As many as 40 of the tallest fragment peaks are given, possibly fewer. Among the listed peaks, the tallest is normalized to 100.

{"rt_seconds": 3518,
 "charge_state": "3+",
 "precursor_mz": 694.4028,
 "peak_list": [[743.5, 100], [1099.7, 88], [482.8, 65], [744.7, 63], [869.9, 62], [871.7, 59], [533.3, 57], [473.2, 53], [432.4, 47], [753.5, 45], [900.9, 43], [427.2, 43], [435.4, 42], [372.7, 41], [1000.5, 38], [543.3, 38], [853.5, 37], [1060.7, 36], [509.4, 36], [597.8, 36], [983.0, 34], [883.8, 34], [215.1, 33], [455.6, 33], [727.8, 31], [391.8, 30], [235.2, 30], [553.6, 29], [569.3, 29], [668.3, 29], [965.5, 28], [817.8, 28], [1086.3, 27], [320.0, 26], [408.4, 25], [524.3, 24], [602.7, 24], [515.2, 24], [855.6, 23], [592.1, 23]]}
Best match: KEVVLVNSIVEQPLTGLSR (99%)
Mods: none
Molecular formula: C92H161N25O29
Monoisotopic mass: 2080.1892 Da
Explained intensity: 35%
Bonds covered: 9 of 18
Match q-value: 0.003
Order not fixed by the main ion series: K1-L5, V6-N7, P13-L14, G16-R19
What each peak is:
391.8 → b7^2
432.4 → y4
435.4 → b8^2
533.3 → y5
569.3 → b5
743.5 → y7
744.7 → y7 iso1
871.7 → y8
1000.5 → y9
1099.7 → y10

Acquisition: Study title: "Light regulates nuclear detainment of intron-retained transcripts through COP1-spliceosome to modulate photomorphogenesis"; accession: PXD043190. The sample was sourced from Arabidopsis thaliana. Conditions of this sample: genotype: DCS4 overexpression (Flag tag); treatment: immunoprecipitation bait DCS4 (Flag tag). The protease used was trypsin. Setup: Orbitrap Fusion, HCD. Fragment tolerance: 0.5 m/z.